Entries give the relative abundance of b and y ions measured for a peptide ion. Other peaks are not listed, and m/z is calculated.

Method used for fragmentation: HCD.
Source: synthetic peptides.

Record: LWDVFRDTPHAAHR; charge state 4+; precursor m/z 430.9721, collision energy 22
m=175.1190 h=30 "y1"
m=296.1591 h=10 "y5 2+"
m=300.1707 h=50 "b2"
m=344.6855 h=20 "y6 2+"
m=383.2150 h=30 "y3"
m=395.2094 h=50 "y7 2+"
m=403.2075 h=10 "y10 3+"
m=423.2121 h=20 "b10 3+"
m=436.2303 h=70 "y11 3+"
m=454.2521 h=50 "y4"
m=474.5726 h=710 "y12 3+"
m=517.2587 h=10 "b8 2+"
m=536.5991 h=1000 "y13 3+"
m=591.3110 h=10 "y5"
m=604.3076 h=20 "y10 2+"
m=653.8418 h=20 "y11 2+"
m=711.3553 h=20 "y12 2+"

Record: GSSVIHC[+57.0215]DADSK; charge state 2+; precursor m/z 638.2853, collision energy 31
m=145.0608 h=20 "b2"
m=147.1128 h=340 "y1"
m=232.0928 h=60 "b3"
m=234.1448 h=1000 "y2"
m=331.1612 h=290 "b4"
m=349.1718 h=50 "y3"
m=416.6663 h=170 "y7 2+"
m=420.2089 h=200 "y4"
m=444.2453 h=50 "b5"
m=473.2084 h=210 "y8 2+"
m=522.7426 h=130 "y9 2+"
m=535.2358 h=80 "y5"
m=566.2586 h=170 "y10 2+"
m=581.3042 h=250 "b6"
m=609.7746 h=80 "y11 2+"
m=695.2665 h=380 "y6"
m=741.3348 h=50 "b7"
m=832.3254 h=850 "y7"
m=856.3618 h=130 "b8"
m=927.3989 h=110 "b9"
m=945.4095 h=410 "y8"
m=1042.4258 h=460 "b10"
m=1129.4579 h=110 "b11"
m=1131.5099 h=40 "y10"

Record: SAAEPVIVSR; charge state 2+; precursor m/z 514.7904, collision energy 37
m=159.0764 h=430 "b2"
m=175.1190 h=270 "y1"
m=230.1135 h=230 "b3"
m=262.1510 h=60 "y2"
m=335.7159 h=110 "y6 2+"
m=359.1561 h=20 "b4"
m=361.2194 h=100 "y3"
m=474.3035 h=250 "y4"
m=573.3719 h=120 "y5"
m=670.4246 h=1000 "y6"
m=799.4672 h=100 "y7"
m=870.5043 h=170 "y8"

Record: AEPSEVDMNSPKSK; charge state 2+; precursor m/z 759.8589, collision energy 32
m=147.1128 h=20 "y1"
m=201.0870 h=70 "b2"
m=234.1448 h=40 "y2"
m=459.2926 h=90 "y4"
m=546.3246 h=50 "y5"
m=567.7766 h=10 "y10 2+"
m=611.2926 h=40 "y11 2+"
m=659.8190 h=1000 "y12 2+"
m=791.4080 h=100 "y7"
m=906.4349 h=210 "y8"
m=1005.5034 h=150 "y9"
m=1134.5459 h=80 "y10"
m=1221.5780 h=120 "y11"
m=1318.6307 h=130 "y12"

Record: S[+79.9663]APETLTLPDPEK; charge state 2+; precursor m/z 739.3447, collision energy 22
m=147.1128 h=20 "y1"
m=373.2082 h=90 "y3"
m=566.1858 h=20 "b5"
m=585.2878 h=330 "y5"
m=620.3270 h=1000 "y11 2+"
m=655.8455 h=10 "y12 2+"
m=698.3719 h=140 "y6"
m=780.3175 h=20 "b7"
m=799.4196 h=220 "y7"
m=912.5037 h=80 "y8"
m=1013.5513 h=100 "y9"
m=1105.4813 h=20 "b10"
m=1142.5940 h=70 "y10"
m=1239.6467 h=60 "y11"

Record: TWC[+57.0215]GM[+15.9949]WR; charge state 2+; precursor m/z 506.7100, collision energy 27
m=175.1190 h=40 "y1"
m=288.1343 h=350 "b2"
m=361.1983 h=30 "y2"
m=363.1465 h=60 "y5 2+"
m=448.1649 h=40 "b3"
m=456.1862 h=100 "y6 2+"
m=508.2337 h=20 "y3"
m=565.2551 h=280 "y4"
m=725.2858 h=1000 "y5"
m=911.3651 h=30 "y6"

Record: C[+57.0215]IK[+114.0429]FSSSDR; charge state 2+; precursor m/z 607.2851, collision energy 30
m=175.1190 h=170 "y1"
m=274.1220 h=160 "b2"
m=290.1459 h=20 "y2"
m=377.1779 h=50 "y3"
m=464.2100 h=140 "y4"
m=470.7278 h=220 "y7 2+"
m=516.2599 h=230 "b3"
m=527.2698 h=50 "y8 2+"
m=551.2420 h=520 "y5"
m=663.3283 h=30 "b4"
m=698.3104 h=1000 "y6"
m=940.4483 h=920 "y7"
m=1053.5323 h=30 "y8"

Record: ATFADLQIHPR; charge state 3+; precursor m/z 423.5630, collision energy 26
m=173.0921 h=470 "b2"
m=175.1190 h=60 "y1"
m=205.1190 h=20 "y3 2+"
m=261.6610 h=10 "y4 2+"
m=272.1717 h=690 "y2"
m=320.1605 h=30 "b3"
m=325.6903 h=60 "y5 2+"
m=382.2323 h=290 "y6 2+"
m=409.2306 h=530 "y3"
m=439.7458 h=490 "y7 2+"
m=475.2643 h=1000 "y8 2+"
m=522.3147 h=390 "y4"
m=548.7985 h=810 "y9 2+"
m=599.3224 h=60 "y10 2+"
m=650.3733 h=300 "y5"
m=763.4573 h=100 "y6"
m=878.4843 h=190 "y7"
m=949.5214 h=60 "y8"

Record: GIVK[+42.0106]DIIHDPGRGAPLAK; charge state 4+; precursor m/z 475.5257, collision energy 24
m=147.1128 h=20 "y1"
m=171.1128 h=90 "b2"
m=270.1812 h=50 "b3"
m=433.7640 h=430 "y9 2+"
m=448.9297 h=10 "y13 3+"
m=487.2720 h=40 "y14 3+"
m=491.2774 h=20 "y10 2+"
m=543.9739 h=270 "y15 3+"
m=559.8069 h=70 "y11 2+"
m=576.9967 h=1000 "y16 3+"
m=616.3489 h=50 "y12 2+"
m=672.8909 h=40 "y13 2+"
m=730.4044 h=150 "y14 2+"
m=815.4572 h=30 "y15 2+"
m=866.5207 h=20 "y9"

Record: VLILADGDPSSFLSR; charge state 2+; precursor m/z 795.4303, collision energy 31
m=175.1190 h=130 "y1"
m=213.1598 h=650 "b2"
m=262.1510 h=50 "y2"
m=326.2438 h=310 "b3"
m=375.2350 h=40 "y3"
m=397.2138 h=20 "y7 2+"
m=439.3279 h=40 "b4"
m=522.3035 h=40 "y4"
m=609.3355 h=40 "y5"
m=632.8120 h=20 "y12 2+"
m=793.4203 h=1000 "y7"
m=797.4404 h=10 "b8"
m=894.4931 h=180 "b9"
m=908.4472 h=20 "y8"
m=965.4687 h=260 "y9"
m=1080.4956 h=280 "y10"
m=1151.5327 h=450 "y11"
m=1264.6168 h=270 "y12"
m=1377.7009 h=80 "y13"

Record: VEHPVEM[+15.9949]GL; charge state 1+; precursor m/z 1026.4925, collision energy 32
m=189.1234 h=50 "y2"
m=336.1588 h=120 "y3"
m=366.1772 h=860 "b3"
m=463.2299 h=170 "b4"
m=465.2014 h=90 "y4"
m=562.2984 h=340 "b5"
m=564.2698 h=30 "y5"
m=661.3225 h=1000 "y6"
m=691.3409 h=390 "b6"
m=798.3815 h=230 "y7"
m=838.3763 h=130 "b7"
m=895.3978 h=40 "b8"

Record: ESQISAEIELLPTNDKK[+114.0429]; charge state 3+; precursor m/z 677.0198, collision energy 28
m=217.0819 h=20 "b2"
m=261.1557 h=20 "y1"
m=345.1405 h=50 "b3"
m=389.2507 h=40 "y2"
m=408.7141 h=320 "y6 2+"
m=458.2245 h=30 "b4"
m=465.2562 h=50 "y7 2+"
m=504.2776 h=30 "y3"
m=545.2566 h=10 "b5"
m=616.2937 h=20 "b6"
m=618.3206 h=50 "y4"
m=719.3682 h=80 "y5"
m=745.3363 h=70 "b7"
m=786.4174 h=30 "y13 2+"
m=816.4210 h=1000 "y6"
m=858.4203 h=50 "b8"
m=929.5051 h=130 "y7"
m=987.4630 h=170 "b9"
m=1042.5891 h=50 "y8"
m=1100.5470 h=70 "b10"
m=1171.6317 h=50 "y9"

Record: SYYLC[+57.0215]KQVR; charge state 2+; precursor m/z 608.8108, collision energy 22
m=175.1190 h=110 "y1"
m=251.1026 h=280 "b2"
m=274.1874 h=60 "y2"
m=345.6894 h=20 "y5 2+"
m=402.2459 h=250 "y3"
m=414.1660 h=350 "b3"
m=483.7631 h=1000 "y7 2+"
m=527.2500 h=100 "b4"
m=530.3409 h=150 "y4"
m=565.2948 h=120 "y8 2+"
m=687.2807 h=40 "b5"
m=690.3716 h=470 "y5"
m=803.4556 h=340 "y6"
m=815.3756 h=30 "b6"
m=943.4342 h=40 "b7"
m=966.5189 h=280 "y7"
m=1042.5027 h=70 "b8"

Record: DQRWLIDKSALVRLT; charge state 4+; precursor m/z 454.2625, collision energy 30
m=120.0655 h=60 "y1"
m=200.6006 h=30 "b3 2+"
m=233.1496 h=30 "y2"
m=244.0928 h=80 "b2"
m=244.6632 h=10 "y4 2+"
m=293.6403 h=170 "b4 2+"
m=301.2052 h=50 "y5 2+"
m=350.1823 h=50 "b5 2+"
m=372.5643 h=10 "y10 3+"
m=389.2507 h=410 "y3"
m=400.1939 h=400 "b3"
m=444.2873 h=360 "y8 2+"
m=488.3191 h=1000 "y4"
m=501.8008 h=540 "y9 2+"
m=524.3191 h=170 "y13 3+"
m=527.9669 h=40 "b13 3+"
m=558.3428 h=790 "y10 2+"
m=567.0053 h=60 "y14 3+"
m=571.8013 h=40 "b9 2+"
m=586.2732 h=470 "b4"
m=601.4032 h=430 "y5"
m=607.3198 h=80 "b10 2+"
m=614.8848 h=190 "y11 2+"
m=672.4403 h=450 "y6"
m=699.3573 h=280 "b5"
m=707.9245 h=20 "y12 2+"
m=759.4723 h=950 "y7"
m=812.4413 h=120 "b6"
m=887.5673 h=100 "y8"
m=927.4683 h=60 "b7"
m=1002.5942 h=110 "y9"